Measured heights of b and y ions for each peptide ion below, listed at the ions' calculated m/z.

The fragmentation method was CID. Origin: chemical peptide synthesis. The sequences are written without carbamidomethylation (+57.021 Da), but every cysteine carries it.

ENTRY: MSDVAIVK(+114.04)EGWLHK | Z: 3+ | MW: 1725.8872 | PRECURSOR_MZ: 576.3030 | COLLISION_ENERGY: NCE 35
MZ & I % & ion \\
219.080 & 7.0 & b2 \\
284.172 & 2.0 & y2 \\
334.107 & 7.0 & b3 \\
397.256 & 4.0 & y3 \\
433.175 & 4.0 & b4 \\
504.212 & 3.0 & b5 \\
506.272 & 8.0 & y7++ \\
544.276 & 1.0 & b9++ \\
555.806 & 10.0 & y8++ \\
583.335 & 1.0 & y4 \\
612.348 & 16.0 & y9++ \\
617.296 & 3.0 & b6 \\
640.357 & 4.0 & y5 \\
647.867 & 41.0 & y10++ \\
697.401 & 21.0 & y11++ \\
716.365 & 2.0 & b7 \\
722.369 & 2.0 & b12++ \\
754.915 & 61.0 & y12++ \\
769.399 & 4.0 & y6 \\
790.898 & 3.0 & b13++ \\
798.431 & 100.0 & y13++ \\
1011.537 & 2.0 & y7 \\
1110.605 & 1.0 & y8 \\

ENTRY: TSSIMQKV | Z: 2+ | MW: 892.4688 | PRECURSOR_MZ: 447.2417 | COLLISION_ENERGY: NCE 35
MZ & I % & ion \\
189.087 & 33.7 & b2 \\
246.181 & 18.9 & y2 \\
276.119 & 5.3 & b3 \\
353.202 & 10.5 & y6++ \\
374.240 & 17.9 & y3 \\
388.702 & 48.4 & b7++ \\
389.203 & 64.2 & b4 \\
396.718 & 10.5 & y7++ \\
505.280 & 48.4 & y4 \\
520.244 & 9.5 & b5 \\
618.364 & 22.1 & y5 \\
648.302 & 17.9 & b6 \\
705.396 & 100.0 & y6 \\
776.397 & 23.2 & b7 \\
792.428 & 5.3 & y7 \\

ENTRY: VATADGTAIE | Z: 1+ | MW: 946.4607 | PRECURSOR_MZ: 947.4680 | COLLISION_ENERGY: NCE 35
MZ & I % & ion \\
458.225 & 9.8 & b5 \\
490.251 & 3.9 & y5 \\
515.246 & 3.9 & b6 \\
605.278 & 9.8 & y6 \\
616.294 & 9.8 & b7 \\
676.315 & 5.9 & y7 \\
687.331 & 51.0 & b8 \\
777.362 & 15.7 & y8 \\
800.415 & 100.0 & b9 \\
848.400 & 2.0 & y9 \\

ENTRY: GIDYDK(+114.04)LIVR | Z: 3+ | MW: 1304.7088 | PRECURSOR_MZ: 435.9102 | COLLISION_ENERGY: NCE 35
MZ & I % & ion \\
171.113 & 7.0 & b2 \\
175.119 & 3.0 & y1 \\
194.139 & 2.0 & y3++ \\
250.681 & 4.0 & y4++ \\
274.187 & 19.0 & y2 \\
286.140 & 2.0 & b3 \\
371.750 & 4.0 & y5++ \\
387.271 & 29.0 & y3 \\
403.688 & 8.0 & b6++ \\
429.264 & 23.0 & y6++ \\
460.230 & 14.0 & b7++ \\
500.355 & 8.0 & y4 \\
510.795 & 8.0 & y7++ \\
516.772 & 9.0 & b8++ \\
564.230 & 6.0 & b5 \\
566.306 & 2.0 & b9++ \\
568.309 & 100.0 & y8++ \\
624.851 & 2.0 & y9++ \\
806.368 & 3.0 & b6 \\
857.520 & 1.0 & y6 \\
919.452 & 3.0 & b7 \\
1020.584 & 1.0 & y7 \\
1135.611 & 2.0 & y8 \\

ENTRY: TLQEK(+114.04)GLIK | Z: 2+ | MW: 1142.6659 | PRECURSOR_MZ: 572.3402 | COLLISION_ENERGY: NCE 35
MZ & I % & ion \\
215.139 & 22.0 & b2 \\
215.655 & 2.0 & y4++ \\
260.197 & 19.0 & y2 \\
343.198 & 8.0 & b3 \\
373.281 & 11.0 & y3 \\
401.245 & 2.0 & y6++ \\
430.302 & 61.0 & y4 \\
465.274 & 100.0 & y7++ \\
472.240 & 18.0 & b4 \\
521.816 & 27.0 & y8++ \\
672.440 & 39.0 & y5 \\
714.378 & 28.0 & b5 \\
771.400 & 12.0 & b6 \\
801.483 & 85.0 & y6 \\
884.484 & 28.0 & b7 \\
929.541 & 99.0 & y7 \\
997.568 & 61.0 & b8 \\